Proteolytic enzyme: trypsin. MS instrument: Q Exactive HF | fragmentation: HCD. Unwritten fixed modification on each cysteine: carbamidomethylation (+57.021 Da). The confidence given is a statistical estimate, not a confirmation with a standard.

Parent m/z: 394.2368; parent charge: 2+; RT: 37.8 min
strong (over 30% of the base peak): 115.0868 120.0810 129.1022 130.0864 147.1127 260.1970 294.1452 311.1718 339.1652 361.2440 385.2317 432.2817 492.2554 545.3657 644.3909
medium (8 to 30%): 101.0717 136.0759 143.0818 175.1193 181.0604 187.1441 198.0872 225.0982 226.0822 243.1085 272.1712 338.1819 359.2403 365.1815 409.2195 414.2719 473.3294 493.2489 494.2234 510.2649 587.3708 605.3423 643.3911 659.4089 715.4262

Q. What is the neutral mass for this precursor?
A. The m/z less the proton mass (1.00728), all multiplied by 2, is 786.459 Da.

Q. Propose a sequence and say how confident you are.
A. QNLATLK, probability 99%

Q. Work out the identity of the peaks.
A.
m/z 147.1127: y1
m/z 260.1970: y2
m/z 361.2440: y3
m/z 432.2817: y4
m/z 545.3657: y5
m/z 659.4089: y6
m/z 243.1085: b2
m/z 129.1022: y1-H2O
m/z 130.0864: y1-NH3
m/z 414.2719: y4-H2O
m/z 225.0982: b2-H2O
m/z 226.0822: b2-NH3
m/z 338.1819: b3-H2O
m/z 339.1652: b3-NH3
m/z 409.2195: b4-H2O
m/z 510.2649: b5-H2O
m/z 101.0717: a1
m/z 385.2317: prec-H2O^2+

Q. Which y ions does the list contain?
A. y1, y2, y3, y4, y5 and y6.

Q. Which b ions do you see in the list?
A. b2.

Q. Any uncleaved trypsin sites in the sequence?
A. Missed sites: 0.

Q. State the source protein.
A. MFS transporter (BSQ49_11070, A0A3Q8CAE0, Liquorilactobacillus hordei), residues 398 to 404.